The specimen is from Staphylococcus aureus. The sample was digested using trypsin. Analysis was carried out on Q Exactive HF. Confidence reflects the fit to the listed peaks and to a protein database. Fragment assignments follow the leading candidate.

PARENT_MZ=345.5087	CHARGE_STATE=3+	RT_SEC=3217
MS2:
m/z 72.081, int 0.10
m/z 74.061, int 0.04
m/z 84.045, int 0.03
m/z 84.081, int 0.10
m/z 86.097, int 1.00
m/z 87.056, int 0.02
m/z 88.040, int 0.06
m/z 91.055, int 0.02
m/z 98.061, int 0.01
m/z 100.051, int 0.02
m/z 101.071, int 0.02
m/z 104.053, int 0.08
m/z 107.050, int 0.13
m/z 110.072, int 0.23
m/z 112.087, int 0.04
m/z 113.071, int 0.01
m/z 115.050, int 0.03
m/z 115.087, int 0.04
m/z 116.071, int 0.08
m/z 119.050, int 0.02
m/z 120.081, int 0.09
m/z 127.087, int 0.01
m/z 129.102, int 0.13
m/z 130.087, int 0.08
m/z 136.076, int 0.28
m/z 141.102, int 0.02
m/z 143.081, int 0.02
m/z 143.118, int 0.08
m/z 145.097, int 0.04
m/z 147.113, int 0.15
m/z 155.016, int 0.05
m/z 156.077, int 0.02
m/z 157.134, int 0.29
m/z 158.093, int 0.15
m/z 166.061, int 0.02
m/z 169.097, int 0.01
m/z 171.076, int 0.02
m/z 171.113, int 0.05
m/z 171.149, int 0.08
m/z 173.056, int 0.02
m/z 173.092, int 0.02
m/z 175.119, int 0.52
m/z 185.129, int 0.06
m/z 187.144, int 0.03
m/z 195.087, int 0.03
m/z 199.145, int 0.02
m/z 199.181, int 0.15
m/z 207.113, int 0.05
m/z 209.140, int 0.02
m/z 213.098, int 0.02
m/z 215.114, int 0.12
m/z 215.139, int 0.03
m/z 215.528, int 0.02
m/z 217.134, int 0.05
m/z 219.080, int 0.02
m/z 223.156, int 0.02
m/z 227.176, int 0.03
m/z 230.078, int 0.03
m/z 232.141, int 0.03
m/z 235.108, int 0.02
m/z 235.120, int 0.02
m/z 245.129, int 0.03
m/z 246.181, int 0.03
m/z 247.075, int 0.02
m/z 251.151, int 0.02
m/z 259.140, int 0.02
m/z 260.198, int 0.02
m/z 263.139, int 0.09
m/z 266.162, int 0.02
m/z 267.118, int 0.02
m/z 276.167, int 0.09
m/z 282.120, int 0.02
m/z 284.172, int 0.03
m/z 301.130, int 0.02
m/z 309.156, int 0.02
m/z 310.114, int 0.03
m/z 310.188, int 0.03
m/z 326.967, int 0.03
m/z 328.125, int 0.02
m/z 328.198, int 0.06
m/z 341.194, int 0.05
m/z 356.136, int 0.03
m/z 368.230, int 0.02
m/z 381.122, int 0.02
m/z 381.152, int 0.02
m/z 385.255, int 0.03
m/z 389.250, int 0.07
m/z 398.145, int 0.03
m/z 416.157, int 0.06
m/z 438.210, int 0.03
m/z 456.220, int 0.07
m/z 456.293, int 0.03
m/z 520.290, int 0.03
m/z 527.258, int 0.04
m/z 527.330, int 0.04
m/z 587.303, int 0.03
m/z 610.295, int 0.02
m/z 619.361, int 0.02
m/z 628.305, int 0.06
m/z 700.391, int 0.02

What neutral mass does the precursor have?
1033.504 Da, the result of (m/z minus 1.00728) times 3.

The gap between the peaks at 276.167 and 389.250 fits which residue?
The distance between the peaks is 113.083, which fits the residue mass of leucine or isoleucine (L/I), 113.084.

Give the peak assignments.
y1 +R 175.119; y2 +T 276.167; y3 +I 389.250; y4 +M 520.290; y5 +V 619.361; b3 +DYH 416.157; y1-NH3 158.093; y2-NH3 259.140; b3-H2O 398.145; a1 88.040; int(IT-CO) 187.144; int(IT) 215.139; int(YH) 301.130; imm(V) 72.081; imm(T) 74.061; imm(L/I) 86.097; imm(M) 104.053; imm(H) 110.072; imm(R-NH3) 112.087; imm(Y) 136.076

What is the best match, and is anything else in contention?
1. DYHVMITR, probability 95%

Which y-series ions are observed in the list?
y1, y2, y3, y4 and y5.

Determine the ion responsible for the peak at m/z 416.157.
At m/z 416.157: b3, corresponding to the first 3 residues (DYH), charge 1+.

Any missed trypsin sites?
None.

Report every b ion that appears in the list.
b3.